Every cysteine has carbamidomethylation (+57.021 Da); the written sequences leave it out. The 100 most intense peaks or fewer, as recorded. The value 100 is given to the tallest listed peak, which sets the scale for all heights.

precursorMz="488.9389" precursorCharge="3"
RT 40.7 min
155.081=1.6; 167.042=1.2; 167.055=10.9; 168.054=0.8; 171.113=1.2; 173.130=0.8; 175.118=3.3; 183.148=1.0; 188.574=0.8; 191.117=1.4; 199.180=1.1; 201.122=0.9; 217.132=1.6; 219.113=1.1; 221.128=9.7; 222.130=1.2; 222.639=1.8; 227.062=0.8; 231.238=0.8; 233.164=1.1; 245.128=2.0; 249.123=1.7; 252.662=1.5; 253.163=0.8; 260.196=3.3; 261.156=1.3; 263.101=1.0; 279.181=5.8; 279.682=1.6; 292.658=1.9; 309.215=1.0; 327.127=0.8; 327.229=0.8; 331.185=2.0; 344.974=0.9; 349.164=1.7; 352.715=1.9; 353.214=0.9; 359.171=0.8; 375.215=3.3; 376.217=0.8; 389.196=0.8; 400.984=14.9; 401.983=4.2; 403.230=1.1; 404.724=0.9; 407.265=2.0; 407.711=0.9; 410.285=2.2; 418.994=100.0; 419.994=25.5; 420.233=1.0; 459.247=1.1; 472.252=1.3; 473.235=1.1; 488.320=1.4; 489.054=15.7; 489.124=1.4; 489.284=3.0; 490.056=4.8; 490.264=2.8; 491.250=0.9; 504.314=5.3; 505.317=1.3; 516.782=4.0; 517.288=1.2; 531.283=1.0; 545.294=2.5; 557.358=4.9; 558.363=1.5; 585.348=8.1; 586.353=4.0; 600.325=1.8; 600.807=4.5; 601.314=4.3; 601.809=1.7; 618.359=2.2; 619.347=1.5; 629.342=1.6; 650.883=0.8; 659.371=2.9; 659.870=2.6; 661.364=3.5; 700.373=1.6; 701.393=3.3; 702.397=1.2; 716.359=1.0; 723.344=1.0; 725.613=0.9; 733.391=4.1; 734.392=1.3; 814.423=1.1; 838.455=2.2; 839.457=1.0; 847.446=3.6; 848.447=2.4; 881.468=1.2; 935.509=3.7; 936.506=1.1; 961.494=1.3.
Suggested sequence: FARPIFDNPFLK 99%
Formula: C72H105N17O16
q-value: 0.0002
Observed mass: 1463.795 Da
Order not shown by the fragments: P4-I5, L11-K12
Marked peaks: 191.117 a2, 219.113 b2, 252.662 y4²⁺, 253.163 y4²⁺ isotope, 260.196 y2, 375.215 b3, 376.217 b3 isotope, 407.265 y3, 472.252 b8-H2O²⁺, 504.314 y4, 505.317 y4 isotope, 557.358 a5, 558.363 a5 isotope, 585.348 b5, 586.353 b5 isotope, 618.359 y5, 659.371 y11²⁺, 659.870 y11²⁺ isotope, 716.359 y6-NH3, 733.391 y6, 734.392 y6 isotope, 847.446 b7, 848.447 b7 isotope, 961.494 b8

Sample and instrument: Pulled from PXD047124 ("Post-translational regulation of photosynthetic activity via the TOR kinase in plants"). Material from Nicotiana benthamiana was analysed. Cleavage enzyme: trypsin. Peptides were fragmented with HCD and the spectra were recorded on Q Exactive.